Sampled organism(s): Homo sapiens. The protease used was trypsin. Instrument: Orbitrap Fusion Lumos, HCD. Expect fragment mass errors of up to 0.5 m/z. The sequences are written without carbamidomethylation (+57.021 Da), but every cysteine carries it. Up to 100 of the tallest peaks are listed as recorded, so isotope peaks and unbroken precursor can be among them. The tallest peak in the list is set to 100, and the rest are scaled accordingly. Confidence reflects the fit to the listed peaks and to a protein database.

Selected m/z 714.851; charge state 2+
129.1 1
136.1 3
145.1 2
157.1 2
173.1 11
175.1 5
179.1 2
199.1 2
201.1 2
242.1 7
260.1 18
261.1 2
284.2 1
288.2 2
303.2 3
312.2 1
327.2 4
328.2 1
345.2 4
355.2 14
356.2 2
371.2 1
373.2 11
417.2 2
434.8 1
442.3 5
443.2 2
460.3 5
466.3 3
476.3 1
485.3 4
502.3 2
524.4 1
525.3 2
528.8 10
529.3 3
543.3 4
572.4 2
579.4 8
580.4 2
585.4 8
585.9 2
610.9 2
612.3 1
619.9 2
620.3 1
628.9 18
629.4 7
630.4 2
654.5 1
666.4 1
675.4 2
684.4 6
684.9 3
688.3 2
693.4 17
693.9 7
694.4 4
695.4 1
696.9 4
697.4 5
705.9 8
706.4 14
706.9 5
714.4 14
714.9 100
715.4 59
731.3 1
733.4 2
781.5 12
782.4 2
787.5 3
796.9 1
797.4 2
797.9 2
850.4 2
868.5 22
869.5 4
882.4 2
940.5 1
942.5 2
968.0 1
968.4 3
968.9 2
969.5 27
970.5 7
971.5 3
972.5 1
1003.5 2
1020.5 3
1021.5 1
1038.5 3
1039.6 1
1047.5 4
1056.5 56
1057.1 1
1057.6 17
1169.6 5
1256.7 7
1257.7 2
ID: [+43.0058]-ESLSTSSDLYKR
ID confidence: very likely, 85%
Elemental formula: C59H97N17O24
Cleavages seen: 11 of 11
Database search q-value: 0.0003
Protein: Pumilio homolog 2 (PUM2, Q8TB72)
Protein positions: 586-597
Organism: Homo sapiens
Fragment assignments: 136.1 -> imm(Y) | 145.1 -> a1 | 157.1 -> y1-H2O | 173.1 -> b1 | 175.1 -> y1 | 242.1 -> b2-H2O | 260.1 -> b2 | 303.2 -> y2 | 345.2 -> a3 | 355.2 -> b3-H2O | 356.2 -> b3-H2O iso1 | 373.2 -> b3 | 442.3 -> b4-H2O | 460.3 -> b4 | 466.3 -> y3 | 485.3 -> y8²⁺ | 528.8 -> y9²⁺ | 543.3 -> b5-H2O | 579.4 -> y4 | 580.4 -> y4 iso1 | 585.4 -> y10²⁺ | 628.9 -> y11²⁺ | 694.4 -> y5 | 695.4 -> y5 iso1 | 705.9 -> precursor-H2O²⁺ | 781.5 -> y6 | 782.4 -> y6 iso1 | 868.5 -> y7 | 869.5 -> y7 iso1 | 969.5 -> y8 | 970.5 -> y8 iso1 | 1038.5 -> y9-H2O | 1056.5 -> y9 | 1169.6 -> y10 | 1256.7 -> y11 | 1257.7 -> y11 iso1